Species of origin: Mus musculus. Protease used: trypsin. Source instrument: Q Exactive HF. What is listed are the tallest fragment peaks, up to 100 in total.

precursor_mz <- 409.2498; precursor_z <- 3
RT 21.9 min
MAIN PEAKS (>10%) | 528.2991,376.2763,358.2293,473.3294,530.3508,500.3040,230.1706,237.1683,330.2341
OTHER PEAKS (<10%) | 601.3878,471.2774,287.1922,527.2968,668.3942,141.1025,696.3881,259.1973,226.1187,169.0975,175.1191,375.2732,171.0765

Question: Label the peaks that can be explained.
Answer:
- y1 +K[TMT6plex], 376.2763
- y2 +P, 473.3294
- y2^2+, 237.1683
- y3 +G, 530.3508
- b1 +[TMT6plex]-G, 287.1922
- b2 +A, 358.2293
- b6, 696.3881
- a1, 259.1973
- a2, 330.2341
- a6, 668.3942
- int(AP-28), 141.1025
- int(AP), 169.0975
- int(APG), 226.1187
- whole tag, 230.1706

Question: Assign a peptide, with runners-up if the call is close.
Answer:
* [TMT6plex]-GAPGSPGPK[TMT6plex] (near certain)

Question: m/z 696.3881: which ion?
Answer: The ion at m/z 696.3881 is b6, corresponding to the first 6 residues (GAPGSP), charge 1+.

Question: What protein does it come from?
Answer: Collagen alpha-1(XXIV) chain (Col24a1, Q30D77), residues 934 to 942.

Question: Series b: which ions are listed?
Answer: b1, b2 and b6.

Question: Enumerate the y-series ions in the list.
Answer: y1, y2 and y3.